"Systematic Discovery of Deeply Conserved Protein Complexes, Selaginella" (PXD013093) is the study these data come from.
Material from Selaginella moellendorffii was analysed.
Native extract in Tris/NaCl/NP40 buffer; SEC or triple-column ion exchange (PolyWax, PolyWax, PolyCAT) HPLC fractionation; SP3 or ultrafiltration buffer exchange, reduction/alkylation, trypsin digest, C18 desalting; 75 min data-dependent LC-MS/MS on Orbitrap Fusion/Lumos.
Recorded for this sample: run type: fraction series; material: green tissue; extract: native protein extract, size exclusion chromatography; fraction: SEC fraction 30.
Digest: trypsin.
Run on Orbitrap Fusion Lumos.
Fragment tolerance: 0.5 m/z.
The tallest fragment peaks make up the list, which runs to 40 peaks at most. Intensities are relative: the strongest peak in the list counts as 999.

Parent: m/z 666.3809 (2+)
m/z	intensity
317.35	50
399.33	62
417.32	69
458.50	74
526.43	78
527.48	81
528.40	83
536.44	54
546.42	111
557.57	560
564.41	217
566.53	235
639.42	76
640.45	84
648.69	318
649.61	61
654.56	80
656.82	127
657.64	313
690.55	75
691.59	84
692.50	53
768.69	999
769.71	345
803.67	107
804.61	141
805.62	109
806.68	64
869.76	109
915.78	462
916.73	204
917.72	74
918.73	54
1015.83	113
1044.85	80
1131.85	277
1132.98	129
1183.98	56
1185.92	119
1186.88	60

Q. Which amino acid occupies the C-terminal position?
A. K, that is, lysine.

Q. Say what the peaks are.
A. y3 +GIK 317.35 | y7 768.69 | y8 +F 915.78 | y8(2+) 458.50 | y10 +SE 1131.85 | y10(2+) 566.53 | b4 417.32 | b5 +F 564.41 | b9 1015.83 | b11 +GI 1185.92 | y6-NH3 654.56 | y10-H2O(2+) 557.57 | b4-H2O 399.33 | b5-H2O 546.42 | a5 536.44 | precursor-H2O(2+) 657.64 | y7 iso1 769.71 | y8 iso1 916.73 | y10 iso1 1132.98 | b11 iso1 1186.88

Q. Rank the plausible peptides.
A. LSSEFPQLLGIK
Estimated confidence: very strong, 99%
Alternative assignments: none found